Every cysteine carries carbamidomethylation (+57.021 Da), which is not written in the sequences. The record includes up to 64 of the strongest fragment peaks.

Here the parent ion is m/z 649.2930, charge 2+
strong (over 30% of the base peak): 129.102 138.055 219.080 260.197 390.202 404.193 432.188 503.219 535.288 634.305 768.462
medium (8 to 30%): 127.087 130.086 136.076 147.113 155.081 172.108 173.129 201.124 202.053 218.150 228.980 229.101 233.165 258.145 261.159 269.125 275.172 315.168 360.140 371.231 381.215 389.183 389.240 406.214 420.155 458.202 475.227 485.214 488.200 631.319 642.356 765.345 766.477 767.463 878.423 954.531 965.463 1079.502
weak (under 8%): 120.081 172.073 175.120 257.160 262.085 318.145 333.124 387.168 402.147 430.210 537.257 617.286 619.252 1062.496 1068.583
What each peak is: 147.113 [y1], 275.172 [y2], 406.214 [y3], 537.257 [y4], 634.305 [y5], 765.345 [y6], 878.423 [y7], 965.463 [y8], 1079.502 [y9], 219.080 [b2], 333.124 [b3], 420.155 [b4], 129.102 [y1-H2O], 130.086 [y1-NH3], 257.160 [y2-H2O], 258.145 [y2-NH3], 389.183 [y3-NH3], 155.081 [b2-CH4SO], 269.125 [b3-CH4SO], 402.147 [b4-H2O], 315.168 [internal NSL], 360.140 [internal MPM], 488.200 [internal PMMQ]
Candidate peptides:
#1 AM(ox)NSLMPMMQK 99%
Molecular formula: C52H92N14O16S4 | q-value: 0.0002 | Precursor neutral mass: 1296.571 Da | Residues whose order the peaks leave open: A1-M2

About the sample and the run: Recorded for this sample: organism: Metallosphaera javensis; material: whole cells; treatment: none (host monoculture). The digesting enzyme was trypsin. MS2 spectra: HCD, acquired on Orbitrap Exploris 480.